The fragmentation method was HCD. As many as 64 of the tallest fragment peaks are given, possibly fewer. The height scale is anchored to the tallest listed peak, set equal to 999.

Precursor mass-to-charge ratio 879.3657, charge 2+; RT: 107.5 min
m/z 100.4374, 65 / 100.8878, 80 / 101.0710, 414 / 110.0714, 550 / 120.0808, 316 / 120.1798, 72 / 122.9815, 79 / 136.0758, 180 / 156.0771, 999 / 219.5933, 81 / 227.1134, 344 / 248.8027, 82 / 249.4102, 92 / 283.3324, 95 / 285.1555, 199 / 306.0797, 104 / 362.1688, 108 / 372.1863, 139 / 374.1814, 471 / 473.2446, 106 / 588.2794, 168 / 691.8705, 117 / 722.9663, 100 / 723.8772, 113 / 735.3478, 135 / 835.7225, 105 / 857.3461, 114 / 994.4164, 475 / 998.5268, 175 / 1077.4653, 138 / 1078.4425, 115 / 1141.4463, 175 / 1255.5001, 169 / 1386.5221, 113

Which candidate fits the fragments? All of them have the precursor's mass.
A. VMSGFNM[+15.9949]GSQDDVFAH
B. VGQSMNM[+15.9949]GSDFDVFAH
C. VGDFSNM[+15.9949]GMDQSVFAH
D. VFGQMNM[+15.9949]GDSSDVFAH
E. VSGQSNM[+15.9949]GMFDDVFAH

(B)

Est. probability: 0.99
Assigned peaks: 156.08 = y1+, 110.07 = imm(H), 994.42 = y9+, 374.18 = y3+, 101.07 = imm(Q), 227.11 = y2+, 120.08 = imm(F), 285.16 = b3+, 1141.45 = y10+, 1255.50 = y11+, 588.28 = y5+, 372.19 = b4+, 1077.47 = y10-CH4SO+, 735.35 = y6+, 1386.52 = y12+, 362.17 = int FDV, 473.24 = y4+